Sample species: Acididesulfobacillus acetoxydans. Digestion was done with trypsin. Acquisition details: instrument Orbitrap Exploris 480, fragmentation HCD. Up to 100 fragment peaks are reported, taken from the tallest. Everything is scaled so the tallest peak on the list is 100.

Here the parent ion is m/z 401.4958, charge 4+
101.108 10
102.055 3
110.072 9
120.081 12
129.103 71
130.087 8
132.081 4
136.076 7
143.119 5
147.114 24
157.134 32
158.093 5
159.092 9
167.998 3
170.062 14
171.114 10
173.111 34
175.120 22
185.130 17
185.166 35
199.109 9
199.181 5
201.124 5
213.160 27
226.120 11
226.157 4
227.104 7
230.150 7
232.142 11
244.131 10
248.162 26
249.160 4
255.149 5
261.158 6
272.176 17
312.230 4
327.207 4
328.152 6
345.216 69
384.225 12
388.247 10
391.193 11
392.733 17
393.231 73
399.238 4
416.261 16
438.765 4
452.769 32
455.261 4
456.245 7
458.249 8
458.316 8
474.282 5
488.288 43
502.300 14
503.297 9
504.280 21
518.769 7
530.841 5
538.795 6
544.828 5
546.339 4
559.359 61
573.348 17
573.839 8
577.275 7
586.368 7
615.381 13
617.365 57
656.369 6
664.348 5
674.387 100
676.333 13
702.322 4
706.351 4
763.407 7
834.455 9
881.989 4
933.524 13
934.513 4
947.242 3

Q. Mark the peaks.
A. imm(K) (101.108), imm(E) (102.055), imm(H) (110.072), y1-H2O+ (129.103), y1-NH3+ (130.087), y1+ (147.114), y3++ (173.111), a2+ (185.166), b2+ (213.160), y2-H2O+ (230.150), y2+ (248.162), y5-H2O++ (249.160), b3+ (312.230), y3-H2O+ (327.207), y3+ (345.216), b7++ (388.247), b8++ (452.769), b9++ (488.288), b10++ (544.828)

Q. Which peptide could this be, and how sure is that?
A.
1. VIVKTPHEALGIPTK 0.99
Apparently also in the isolation window: KPTEYGIQLR [z=3] - y1+ (175.120), b2+ (226.157), y3+ (416.261), b4+ (456.245), y5+ (586.368), b6+ (676.333)